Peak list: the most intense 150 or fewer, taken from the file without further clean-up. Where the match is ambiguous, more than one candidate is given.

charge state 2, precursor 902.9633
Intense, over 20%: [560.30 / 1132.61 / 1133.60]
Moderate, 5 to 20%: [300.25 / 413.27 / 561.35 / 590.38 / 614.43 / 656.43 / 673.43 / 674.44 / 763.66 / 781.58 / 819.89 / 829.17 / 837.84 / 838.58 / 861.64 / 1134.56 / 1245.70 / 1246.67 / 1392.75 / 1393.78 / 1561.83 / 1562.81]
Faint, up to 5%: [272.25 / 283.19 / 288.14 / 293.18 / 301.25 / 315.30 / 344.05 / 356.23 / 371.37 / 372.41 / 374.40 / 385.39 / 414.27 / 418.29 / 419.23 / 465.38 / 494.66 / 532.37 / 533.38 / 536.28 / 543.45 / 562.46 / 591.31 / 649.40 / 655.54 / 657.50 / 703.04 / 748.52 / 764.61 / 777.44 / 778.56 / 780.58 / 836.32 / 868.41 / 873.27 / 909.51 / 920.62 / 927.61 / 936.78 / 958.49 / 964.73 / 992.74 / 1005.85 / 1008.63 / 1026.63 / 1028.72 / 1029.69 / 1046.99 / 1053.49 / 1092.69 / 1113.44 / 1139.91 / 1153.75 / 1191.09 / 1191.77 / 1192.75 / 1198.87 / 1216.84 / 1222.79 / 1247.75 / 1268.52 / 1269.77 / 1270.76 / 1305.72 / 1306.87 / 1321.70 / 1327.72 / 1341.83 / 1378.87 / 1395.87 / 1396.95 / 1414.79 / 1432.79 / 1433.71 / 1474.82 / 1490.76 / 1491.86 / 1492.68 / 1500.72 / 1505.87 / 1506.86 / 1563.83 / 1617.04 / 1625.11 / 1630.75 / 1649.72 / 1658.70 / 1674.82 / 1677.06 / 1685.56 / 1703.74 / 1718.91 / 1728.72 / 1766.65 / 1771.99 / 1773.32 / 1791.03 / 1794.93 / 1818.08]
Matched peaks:
272.25: a2
300.25: b2
413.27: b3
414.27: b3 iso1
532.37: a4
560.30: b4
561.35: b4 iso1
614.43: y6
655.54: b5-H2O
656.43: b5-NH3
657.50: b5-NH3 iso1
673.43: b5
674.44: b5 iso1
777.44: y7
1028.72: b8
1132.61: y10
1133.60: y10 iso1
1191.77: b9
1245.70: y11
1246.67: y11 iso1
1392.75: y12
1393.78: y12 iso1
1490.76: b12
1491.86: b12 iso1
1505.87: y13
1506.86: y13 iso1
1561.83: b13
1562.81: b13 iso1
Proposed peptides:
  [+57.0215]-LELFLPEEYPMAAPK - possible
  LE[+57.0215]LFLPEEYPMAAPK - unlikely

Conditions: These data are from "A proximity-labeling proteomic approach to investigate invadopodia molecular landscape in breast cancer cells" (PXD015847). Organism(s): Homo sapiens. Recorded for this sample: strain: MDA-MB-231; material: cells; extract: avidin pulldown of biotinylated proteins. Peptides were generated by digestion with trypsin. Acquired on LTQ Orbitrap Velos. Fragments were measured at unit resolution, so match them within 0.5 m/z.